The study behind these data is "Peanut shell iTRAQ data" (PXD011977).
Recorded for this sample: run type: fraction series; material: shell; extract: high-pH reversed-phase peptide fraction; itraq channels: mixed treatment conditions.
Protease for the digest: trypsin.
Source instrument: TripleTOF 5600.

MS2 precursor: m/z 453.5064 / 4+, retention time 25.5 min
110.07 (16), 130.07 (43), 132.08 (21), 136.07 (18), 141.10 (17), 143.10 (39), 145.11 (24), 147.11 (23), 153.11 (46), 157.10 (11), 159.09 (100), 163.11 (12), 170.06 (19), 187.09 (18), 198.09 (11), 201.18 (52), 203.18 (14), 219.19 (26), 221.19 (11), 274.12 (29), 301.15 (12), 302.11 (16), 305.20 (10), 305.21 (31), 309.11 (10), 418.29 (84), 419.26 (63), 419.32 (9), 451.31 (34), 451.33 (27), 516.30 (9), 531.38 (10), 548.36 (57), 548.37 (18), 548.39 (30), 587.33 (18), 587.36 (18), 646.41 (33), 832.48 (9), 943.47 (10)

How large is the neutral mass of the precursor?
Applying (m/z − 1.00728) × 4 yields 1809.996 Da.

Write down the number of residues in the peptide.
Length: 10 residues.

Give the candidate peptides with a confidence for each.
{"(+304.21)-IIDWENTSPK(+304.21)": "very high, 99%"}

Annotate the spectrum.
- 159.09: immonium W
- 418.29: b1
- 451.31: y1
- 531.38: b2
- 548.37: y2
- 646.41: b3
- 832.48: b4

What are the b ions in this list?
b1, b2, b3 and b4.